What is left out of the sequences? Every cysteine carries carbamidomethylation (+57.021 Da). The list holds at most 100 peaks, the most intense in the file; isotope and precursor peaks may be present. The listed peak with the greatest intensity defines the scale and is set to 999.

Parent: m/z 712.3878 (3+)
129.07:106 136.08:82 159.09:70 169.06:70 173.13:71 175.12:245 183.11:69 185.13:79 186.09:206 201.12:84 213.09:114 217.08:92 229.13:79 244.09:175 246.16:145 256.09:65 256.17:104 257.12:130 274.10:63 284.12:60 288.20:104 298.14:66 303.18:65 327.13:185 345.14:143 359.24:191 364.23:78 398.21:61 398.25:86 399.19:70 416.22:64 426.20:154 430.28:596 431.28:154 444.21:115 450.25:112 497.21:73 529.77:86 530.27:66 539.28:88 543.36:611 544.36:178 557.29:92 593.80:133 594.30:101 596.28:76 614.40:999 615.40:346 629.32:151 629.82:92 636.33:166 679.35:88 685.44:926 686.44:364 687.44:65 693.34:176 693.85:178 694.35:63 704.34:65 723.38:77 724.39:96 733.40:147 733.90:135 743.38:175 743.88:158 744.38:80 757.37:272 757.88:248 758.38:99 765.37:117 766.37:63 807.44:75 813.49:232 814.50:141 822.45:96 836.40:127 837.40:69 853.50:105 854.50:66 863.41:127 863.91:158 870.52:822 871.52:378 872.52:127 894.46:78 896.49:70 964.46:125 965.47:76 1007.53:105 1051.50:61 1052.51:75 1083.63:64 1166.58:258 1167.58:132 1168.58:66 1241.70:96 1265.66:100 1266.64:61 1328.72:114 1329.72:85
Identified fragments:
y(6)	614.40
y(7)	685.44
y(9)	870.52
y(5)	543.36
y(4)	430.28
y(9)+i	871.52
y(7)+i	686.44
y(6)+i	615.40
b(13)	1166.58
y(1)	175.12
y(8)	813.49
int(GQ)	186.09
y(3)	359.24
b(4)-H2O	327.13
y(5)+i	544.36
b(3)	244.09
y(4)+i	431.28
b(5)-H2O	426.20
y(16)²⁺	733.40
y(2)	246.16
b(4)	345.14
y(8)+i	814.50
y(16)²⁺+i	733.90
b(13)+i	1167.58
int(GQA)	257.12
y(9)+2i	872.52
b(5)	444.21
y(15)	1328.72
b(2)	129.07
y(9)-NH3	853.50
int(AAI)	256.17
b(14)	1265.66
y(16)-H2O²⁺	724.39
y(14)	1241.70
int(DT)	217.08
b(6)	557.29
b(6)-H2O	539.28
y(15)+i	1329.72
int(TV)	201.12
int(AI)	185.13
y(2)-NH3	229.13
b(9)	894.46
int(LIH)	364.23
b(8)	807.44
int(TV-CO)	173.13
int(TV-H2O)	183.11
y(9)-NH3+i	854.50
b(13)+2i	1168.58
y(7)+2i	687.44
int(GDT-H2O)	256.09
y(12)	1083.63
a(5)	416.22
int(GDT)	274.10
b(14)+i	1266.64
Call: AGDTVLIHSGTGGVGQAAIAIAR
Match probability: 99%
Next best: none close
Mods: none
Elemental formula: C91H155N29O30
Calculated monoisotopic mass: 2134.1495 Da
Matched intensity: 68%
Bonds covered: 19 of 22
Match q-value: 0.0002
Source protein: Phthioceranic/hydroxyphthioceranic acid synthase (pks2, P9WQE9)
Protein positions: 1565-1587
Species: Mycobacterium tuberculosis
Order not fixed by the main ion series: A1-G2, G10-T11

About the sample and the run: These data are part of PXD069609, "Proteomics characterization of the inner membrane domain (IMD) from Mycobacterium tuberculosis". Source organism: Mycobacterium tuberculosis TBR27. Sample conditions: material: inner membrane domain fraction; medium: Middlebrook 7H9 with OADC. Enzyme: trypsin. Acquisition instrument: Q Exactive.